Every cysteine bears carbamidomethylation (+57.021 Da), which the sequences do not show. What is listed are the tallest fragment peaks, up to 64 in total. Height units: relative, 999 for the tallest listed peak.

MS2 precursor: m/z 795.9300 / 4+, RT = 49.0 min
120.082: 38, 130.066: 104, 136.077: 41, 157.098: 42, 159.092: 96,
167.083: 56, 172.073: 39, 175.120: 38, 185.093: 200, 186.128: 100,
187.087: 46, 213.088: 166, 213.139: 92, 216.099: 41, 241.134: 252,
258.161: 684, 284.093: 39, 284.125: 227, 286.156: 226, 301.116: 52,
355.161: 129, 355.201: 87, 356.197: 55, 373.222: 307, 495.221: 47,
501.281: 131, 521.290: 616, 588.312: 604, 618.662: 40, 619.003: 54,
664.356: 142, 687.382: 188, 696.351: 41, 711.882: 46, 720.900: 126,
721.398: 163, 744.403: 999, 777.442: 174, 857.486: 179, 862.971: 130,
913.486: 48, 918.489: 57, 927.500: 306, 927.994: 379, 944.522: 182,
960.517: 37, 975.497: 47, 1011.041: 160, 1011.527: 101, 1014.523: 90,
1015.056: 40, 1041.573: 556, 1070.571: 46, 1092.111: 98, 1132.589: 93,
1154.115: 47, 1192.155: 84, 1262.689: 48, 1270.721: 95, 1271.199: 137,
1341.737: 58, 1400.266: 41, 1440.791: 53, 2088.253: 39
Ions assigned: Y immonium at 136.077, internal-GV at 157.098, W immonium at 159.092, internal-PS-H2O at 167.083, internal-GN at 172.073, y1 at 175.120, internal-PS at 185.093, internal-PD at 213.088, internal-SQ at 216.099, a2 at 258.161, internal-PDA at 284.125, b2 at 286.156, internal-GNE at 301.116, internal-PDAA at 355.161, internal-PSLG at 355.201, y3-NH3 at 356.197, y3 at 373.222, y4 at 501.281, y10^2+ at 521.290, y5 at 588.312, y6 at 687.382, y7 at 744.403, y8 at 857.486, y9-NH3 at 927.500, y9 at 944.522, y10 at 1041.573, y26^2+ at 1341.737
Best candidate: WVPDAAGTSLYVRPVLIGNEPSLGVSQPTR picked at isotope +1
Match probability: 45%
Could also be: WVPDAAGTSLYVRPVLIGN(deam)EPSLGVSQPTR 45%
Deamidation and a 13C precursor both add about 1 Da.
From protein: Branched-chain-amino-acid aminotransferase, mitochondrial (BCAT2, O15382)
Position in protein: 158-187

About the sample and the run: Biological source: Homo sapiens. Peptide fragmentation: HCD.